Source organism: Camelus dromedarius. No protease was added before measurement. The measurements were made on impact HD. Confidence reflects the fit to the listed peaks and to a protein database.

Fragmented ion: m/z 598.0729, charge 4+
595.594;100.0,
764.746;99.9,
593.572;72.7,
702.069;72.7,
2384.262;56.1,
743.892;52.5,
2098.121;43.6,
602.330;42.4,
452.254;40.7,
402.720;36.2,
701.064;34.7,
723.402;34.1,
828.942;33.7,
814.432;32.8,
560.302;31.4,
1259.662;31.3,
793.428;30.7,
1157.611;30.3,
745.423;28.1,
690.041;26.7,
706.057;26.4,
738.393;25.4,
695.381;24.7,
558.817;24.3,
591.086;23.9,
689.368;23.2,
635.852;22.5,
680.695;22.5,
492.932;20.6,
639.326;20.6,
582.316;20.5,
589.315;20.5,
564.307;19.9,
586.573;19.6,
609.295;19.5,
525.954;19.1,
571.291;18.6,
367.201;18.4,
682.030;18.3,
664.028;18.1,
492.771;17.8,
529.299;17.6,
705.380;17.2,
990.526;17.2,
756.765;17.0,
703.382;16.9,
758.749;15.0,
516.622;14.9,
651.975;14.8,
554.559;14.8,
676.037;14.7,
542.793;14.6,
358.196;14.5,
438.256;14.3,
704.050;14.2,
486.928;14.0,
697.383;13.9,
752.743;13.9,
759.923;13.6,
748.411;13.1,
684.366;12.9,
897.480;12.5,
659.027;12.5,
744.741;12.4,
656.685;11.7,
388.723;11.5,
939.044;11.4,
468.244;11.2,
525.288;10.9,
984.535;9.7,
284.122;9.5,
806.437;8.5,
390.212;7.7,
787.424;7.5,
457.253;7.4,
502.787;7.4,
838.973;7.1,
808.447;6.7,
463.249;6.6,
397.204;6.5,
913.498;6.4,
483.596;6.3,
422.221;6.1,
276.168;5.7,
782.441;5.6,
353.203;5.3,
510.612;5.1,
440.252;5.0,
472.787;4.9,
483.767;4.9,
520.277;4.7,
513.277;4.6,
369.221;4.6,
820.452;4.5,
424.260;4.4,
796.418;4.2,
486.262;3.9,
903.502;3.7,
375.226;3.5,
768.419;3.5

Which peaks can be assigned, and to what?
- 284.12: b3
- 358.20: b7-H2O(2+)
- 367.20: b7(2+)
- 397.20: b4
- 402.72: b8(2+)
- 422.22: y4
- 440.25: a5
- 452.25: b9(2+)
- 457.25: y8(2+)
- 468.24: b5
- 483.77: y9-H2O(2+)
- 492.77: y9(2+)
- 492.93: b15(3+)
- 525.95: b16(3+)
- 560.30: b11(2+)
- 593.57: prec-H2O(4+)
- 602.33: b18(3+)
- 635.85: y12(2+)
- 639.33: b13(2+)
- 656.69: b19(3+)
- 695.38: y6-H2O
- 703.38: b14(2+)
- 743.89: y14(2+)
- 764.75: y22(3+)
- 787.42: b8-NH3
- 793.43: y15(2+)
- 796.42: y7-H2O
- 814.43: y7
- 828.94: y16(2+)
- 897.48: y17(2+)
- 903.50: b9
- 913.50: y8
- 984.54: y9
- 990.53: b10
- 1259.66: b13-H2O

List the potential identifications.
PGELAKHAVSEGTKAVTKYTSSK
Probability correct: 0.99

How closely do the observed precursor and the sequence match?
With a calculated m/z of 598.0735, the error comes to -1.0 ppm.